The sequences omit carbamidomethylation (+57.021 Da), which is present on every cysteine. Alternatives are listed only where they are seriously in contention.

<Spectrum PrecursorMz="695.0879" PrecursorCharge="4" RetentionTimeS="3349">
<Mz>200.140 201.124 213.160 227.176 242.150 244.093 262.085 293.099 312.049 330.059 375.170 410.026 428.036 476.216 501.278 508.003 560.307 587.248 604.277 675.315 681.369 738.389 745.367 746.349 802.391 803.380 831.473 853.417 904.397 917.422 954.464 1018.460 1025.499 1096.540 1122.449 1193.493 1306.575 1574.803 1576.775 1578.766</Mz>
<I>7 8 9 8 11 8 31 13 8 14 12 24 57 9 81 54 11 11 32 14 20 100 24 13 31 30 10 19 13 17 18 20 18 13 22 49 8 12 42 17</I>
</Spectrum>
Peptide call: DDIMVKKNDCSVLYGFGPLFSTDR 0.50; alternatively other 0.50
Peak assignments: {"y6": 738.389, "y16++": 917.422, "y10": 1096.540, "b11": 1306.575}

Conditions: Digested with trypsin.